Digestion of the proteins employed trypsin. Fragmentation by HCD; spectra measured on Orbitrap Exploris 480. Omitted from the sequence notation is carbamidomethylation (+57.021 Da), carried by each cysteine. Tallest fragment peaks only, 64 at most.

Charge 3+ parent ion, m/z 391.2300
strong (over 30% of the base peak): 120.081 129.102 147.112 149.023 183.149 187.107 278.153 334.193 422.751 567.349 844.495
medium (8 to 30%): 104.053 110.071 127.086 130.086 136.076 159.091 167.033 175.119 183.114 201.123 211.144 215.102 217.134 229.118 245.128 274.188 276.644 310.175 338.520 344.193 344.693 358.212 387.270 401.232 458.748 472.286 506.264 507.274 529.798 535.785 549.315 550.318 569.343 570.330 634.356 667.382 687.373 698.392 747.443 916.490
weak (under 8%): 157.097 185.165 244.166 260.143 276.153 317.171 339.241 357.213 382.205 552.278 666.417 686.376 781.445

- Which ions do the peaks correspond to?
    147.112 y1
  278.153 y2
  506.264 y4
  634.356 y5
  747.443 y6
  844.495 y7
  422.751 y7^2
  472.286 y8^2
  529.798 y9^2
  229.118 b2
  666.417 b6
  129.102 y1-18
  130.086 y1-17
  260.143 y2-18
  310.175 b3-18
  201.123 a2
  339.241 internal-PIK
  357.213 internal-KLD
  567.349 internal-PIKLD
  698.392 internal-PIKLDM
  104.053 M immonium

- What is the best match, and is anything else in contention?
  IDVPIKLDMK
Chance of being right: 99%

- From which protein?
  DNA polymerase I (polA, A0A6N2WWK5, Bacteroides intestinalis), residues 251 to 260.

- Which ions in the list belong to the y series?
  y1, y2, y4, y5, y6, y7, y8 and y9.

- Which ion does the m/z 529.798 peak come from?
  mz=529.798; ion=y9^2; description=the last 9 residues (DVPIKLDMK), charge 2+

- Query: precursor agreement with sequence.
  Expected m/z 391.2300; deviation -0.1 ppm.